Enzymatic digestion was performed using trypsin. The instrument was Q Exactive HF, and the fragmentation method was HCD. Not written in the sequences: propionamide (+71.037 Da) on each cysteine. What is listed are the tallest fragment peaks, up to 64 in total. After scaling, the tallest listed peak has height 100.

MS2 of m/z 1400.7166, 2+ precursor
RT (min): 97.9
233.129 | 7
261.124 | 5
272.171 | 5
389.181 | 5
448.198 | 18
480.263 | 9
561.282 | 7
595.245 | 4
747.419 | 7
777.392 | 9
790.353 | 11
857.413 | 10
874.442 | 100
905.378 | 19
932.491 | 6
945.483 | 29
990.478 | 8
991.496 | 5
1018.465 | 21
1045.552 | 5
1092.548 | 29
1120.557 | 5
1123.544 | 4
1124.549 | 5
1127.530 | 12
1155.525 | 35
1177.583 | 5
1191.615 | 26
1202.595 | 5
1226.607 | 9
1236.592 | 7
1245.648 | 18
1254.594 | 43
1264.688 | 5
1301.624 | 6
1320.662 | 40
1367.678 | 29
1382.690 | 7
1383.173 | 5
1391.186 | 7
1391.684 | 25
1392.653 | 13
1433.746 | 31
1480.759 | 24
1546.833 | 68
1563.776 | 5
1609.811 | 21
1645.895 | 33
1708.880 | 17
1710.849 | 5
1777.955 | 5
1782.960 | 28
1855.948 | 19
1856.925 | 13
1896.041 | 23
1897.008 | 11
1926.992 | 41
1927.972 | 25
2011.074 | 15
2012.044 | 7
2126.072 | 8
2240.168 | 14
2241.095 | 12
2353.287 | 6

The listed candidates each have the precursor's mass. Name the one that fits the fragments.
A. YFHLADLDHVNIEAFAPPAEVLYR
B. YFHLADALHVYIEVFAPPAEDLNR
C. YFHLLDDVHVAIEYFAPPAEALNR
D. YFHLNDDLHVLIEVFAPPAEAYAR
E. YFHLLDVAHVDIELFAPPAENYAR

Best fit: D

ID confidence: secure
What each peak is: {"448.198": "b3", "480.263": "y4", "561.282": "b4", "777.392": "y7", "790.353": "b6", "857.413": "y8-17", "874.442": "y8", "905.378": "b7", "945.483": "y9", "1018.465": "b8", "1092.548": "y10", "1127.530": "a9", "1155.525": "b9", "1191.615": "y11", "1236.592": "b10-18", "1245.648": "y22(2+)", "1254.594": "b10", "1320.662": "y12", "1367.678": "b11", "1433.746": "y13", "1480.759": "b12", "1546.833": "y14", "1609.811": "b13", "1645.895": "y15", "1708.880": "b14", "1782.960": "y16", "1855.948": "b15", "1896.041": "y17", "1926.992": "b16", "2011.074": "y18", "2126.072": "y19", "2240.168": "y20"}